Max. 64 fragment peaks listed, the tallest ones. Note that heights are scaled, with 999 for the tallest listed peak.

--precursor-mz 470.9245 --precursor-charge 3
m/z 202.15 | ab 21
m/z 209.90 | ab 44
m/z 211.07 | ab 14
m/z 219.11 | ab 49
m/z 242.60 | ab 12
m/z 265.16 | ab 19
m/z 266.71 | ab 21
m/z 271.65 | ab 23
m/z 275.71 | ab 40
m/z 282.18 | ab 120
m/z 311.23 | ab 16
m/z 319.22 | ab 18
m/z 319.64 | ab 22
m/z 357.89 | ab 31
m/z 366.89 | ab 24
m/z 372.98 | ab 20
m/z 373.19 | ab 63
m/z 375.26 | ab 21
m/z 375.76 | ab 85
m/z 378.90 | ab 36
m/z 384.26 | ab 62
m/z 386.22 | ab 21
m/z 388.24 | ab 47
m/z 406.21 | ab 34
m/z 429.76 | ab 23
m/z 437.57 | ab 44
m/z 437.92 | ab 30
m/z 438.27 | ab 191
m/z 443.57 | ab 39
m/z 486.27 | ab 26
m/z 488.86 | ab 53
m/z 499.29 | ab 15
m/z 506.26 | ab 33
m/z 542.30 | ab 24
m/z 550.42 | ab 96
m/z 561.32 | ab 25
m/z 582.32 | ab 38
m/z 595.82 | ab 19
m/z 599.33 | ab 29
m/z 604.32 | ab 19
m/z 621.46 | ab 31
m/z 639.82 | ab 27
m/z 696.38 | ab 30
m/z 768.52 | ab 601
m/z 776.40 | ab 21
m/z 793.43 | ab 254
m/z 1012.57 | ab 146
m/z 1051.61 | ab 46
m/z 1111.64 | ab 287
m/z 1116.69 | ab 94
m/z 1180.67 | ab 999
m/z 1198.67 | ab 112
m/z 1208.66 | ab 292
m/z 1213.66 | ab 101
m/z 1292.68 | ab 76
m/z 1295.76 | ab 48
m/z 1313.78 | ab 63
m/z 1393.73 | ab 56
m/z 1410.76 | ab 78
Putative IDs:
1. K(+4.03)S(+79.97)VGR(+6.02)PPGPYTR(+6.02) [99%]
Modifications: a SILAC label on K1, phosphorylation on S2, a heavy SILAC label on R5 and a heavy SILAC label on R12
Molecular formula: C46[13C]12H92[2H]4N19O19P
Intensity explained: 44%
Backbone bonds with an ion: 7 of 11
Protein match: Metal-response element-binding transcription factor 2 (MTF2, Q9Y483)
Residues: 400-411
Species: Homo sapiens
Observed mass: 1409.752 Da
Peak annotations:
202.15: b2-H3PO4
265.16: y2-NH3
271.65: y4 2+
319.22: internal VGR(+6.02)
438.27: parent-H3PO4 3+
542.30: y4
599.33: y5
639.82: y11 2+
696.38: y6
776.40: y7-NH3
793.43: y7
1012.57: y9
1111.64: y10
1180.67: y11-H3PO4
1410.76: parent

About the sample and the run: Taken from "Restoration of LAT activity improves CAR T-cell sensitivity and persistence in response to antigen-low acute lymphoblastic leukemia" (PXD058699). Species of origin: Homo sapiens. Digestion was done with trypsin. Note that the instrument was Q Exactive HF-X. Note that fragments of known charge are reported as if singly charged.